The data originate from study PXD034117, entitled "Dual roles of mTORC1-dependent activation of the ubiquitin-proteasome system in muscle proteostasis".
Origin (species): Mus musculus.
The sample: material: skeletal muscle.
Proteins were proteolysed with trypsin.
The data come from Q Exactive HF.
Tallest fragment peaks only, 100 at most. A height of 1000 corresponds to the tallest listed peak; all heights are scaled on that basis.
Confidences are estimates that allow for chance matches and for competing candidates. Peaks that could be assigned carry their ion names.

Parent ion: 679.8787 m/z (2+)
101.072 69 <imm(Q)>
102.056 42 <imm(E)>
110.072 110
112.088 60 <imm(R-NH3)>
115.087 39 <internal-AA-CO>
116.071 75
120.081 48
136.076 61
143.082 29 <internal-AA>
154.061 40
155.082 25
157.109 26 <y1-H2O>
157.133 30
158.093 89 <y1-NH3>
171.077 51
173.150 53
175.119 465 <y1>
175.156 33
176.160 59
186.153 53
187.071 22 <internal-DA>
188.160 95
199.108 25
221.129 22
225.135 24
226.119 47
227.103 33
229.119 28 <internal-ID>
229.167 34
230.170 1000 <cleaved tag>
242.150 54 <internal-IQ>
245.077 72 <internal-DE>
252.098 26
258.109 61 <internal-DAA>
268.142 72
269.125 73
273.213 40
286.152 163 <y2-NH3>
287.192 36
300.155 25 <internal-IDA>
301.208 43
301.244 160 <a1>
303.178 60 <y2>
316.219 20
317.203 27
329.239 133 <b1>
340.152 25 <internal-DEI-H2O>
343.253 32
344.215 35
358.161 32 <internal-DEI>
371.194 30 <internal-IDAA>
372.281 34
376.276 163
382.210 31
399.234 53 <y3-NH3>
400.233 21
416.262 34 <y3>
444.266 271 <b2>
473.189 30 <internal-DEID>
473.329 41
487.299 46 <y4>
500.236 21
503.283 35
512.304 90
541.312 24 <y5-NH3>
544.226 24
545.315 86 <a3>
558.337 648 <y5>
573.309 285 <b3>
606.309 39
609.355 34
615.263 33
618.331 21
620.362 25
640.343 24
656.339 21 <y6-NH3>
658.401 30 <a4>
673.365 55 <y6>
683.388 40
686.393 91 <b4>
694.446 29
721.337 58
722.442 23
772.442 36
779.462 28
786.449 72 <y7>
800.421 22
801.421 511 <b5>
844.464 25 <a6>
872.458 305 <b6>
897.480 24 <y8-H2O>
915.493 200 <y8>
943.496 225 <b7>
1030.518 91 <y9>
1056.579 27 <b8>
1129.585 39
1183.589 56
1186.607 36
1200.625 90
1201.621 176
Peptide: (+229.16)-VDEIDAAIQR
Confidence in the match: 0.99
Mods: a TMT 6/10/11-plex tag on the N-terminus
Theoretical neutral mass: 1357.7404 Da
Error: +1.8 ppm
Intensity explained: 69%
Bonds covered: 9 of 9
Taxon: Mus musculus
Measured neutral mass: 1357.743 Da